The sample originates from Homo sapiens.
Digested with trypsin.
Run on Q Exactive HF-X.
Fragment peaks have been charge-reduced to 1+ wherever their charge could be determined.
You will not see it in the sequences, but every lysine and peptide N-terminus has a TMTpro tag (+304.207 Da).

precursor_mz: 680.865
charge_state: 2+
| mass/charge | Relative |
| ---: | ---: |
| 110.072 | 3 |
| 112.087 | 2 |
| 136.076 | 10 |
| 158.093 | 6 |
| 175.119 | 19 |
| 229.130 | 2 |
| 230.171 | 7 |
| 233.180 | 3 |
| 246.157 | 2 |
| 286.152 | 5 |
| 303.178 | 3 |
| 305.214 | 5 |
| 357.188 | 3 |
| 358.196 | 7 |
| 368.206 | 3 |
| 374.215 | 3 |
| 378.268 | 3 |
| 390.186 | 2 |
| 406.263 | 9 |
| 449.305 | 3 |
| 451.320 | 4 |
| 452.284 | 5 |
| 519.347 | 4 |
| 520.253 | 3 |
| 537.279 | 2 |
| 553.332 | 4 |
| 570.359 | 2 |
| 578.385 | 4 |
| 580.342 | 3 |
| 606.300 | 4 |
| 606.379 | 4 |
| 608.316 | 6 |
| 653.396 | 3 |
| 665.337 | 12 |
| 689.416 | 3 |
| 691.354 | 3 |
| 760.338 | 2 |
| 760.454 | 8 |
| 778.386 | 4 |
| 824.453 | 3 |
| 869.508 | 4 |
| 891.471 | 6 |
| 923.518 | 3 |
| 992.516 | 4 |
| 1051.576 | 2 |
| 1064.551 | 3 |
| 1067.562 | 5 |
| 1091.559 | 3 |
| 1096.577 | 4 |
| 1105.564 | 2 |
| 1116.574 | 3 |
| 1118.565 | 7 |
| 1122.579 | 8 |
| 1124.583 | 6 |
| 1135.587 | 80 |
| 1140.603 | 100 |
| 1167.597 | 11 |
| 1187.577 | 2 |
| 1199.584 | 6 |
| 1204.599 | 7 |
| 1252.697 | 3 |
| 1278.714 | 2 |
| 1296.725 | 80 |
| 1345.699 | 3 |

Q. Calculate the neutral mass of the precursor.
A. First m/z − 1.00728, then × 2: 1359.715 Da.

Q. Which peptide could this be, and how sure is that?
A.
1. TLSM[+15.9949]AYAGAR: 99%

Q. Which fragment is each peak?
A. 175.119 (y(1) +R) | 246.157 (y(2) +A) | 303.178 (y(3) +G) | 374.215 (y(4) +A) | 537.279 (y(5) +Y) | 608.316 (y(6) +A) | 406.263 (b(1) +T) | 519.347 (b(2) +L) | 606.379 (b(3) +S) | 824.453 (b(5) +M[+15.9949]A) | 158.093 (y(1)-NH3) | 229.130 (y(2)-NH3) | 286.152 (y(3)-NH3) | 357.188 (y(4)-NH3) | 520.253 (y(5)-NH3) | 691.354 (y(7)-CH4SO) | 778.386 (y(8)-CH4SO) | 891.471 (y(9)-CH4SO) | 689.416 (b(4)-CH4SO) | 760.454 (b(5)-CH4SO) | 923.518 (b(6)-CH4SO) | 1051.576 (b(8)-CH4SO) | 378.268 (a(1)) | 578.385 (a(3)) | 112.087 (imm(R-NH3)) | 136.076 (imm(Y)) | 305.214 (cleaved tag)

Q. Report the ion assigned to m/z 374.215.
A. The identity of the m/z 374.215 peak is y(4): the last 4 residues (AGAR), charge 1+.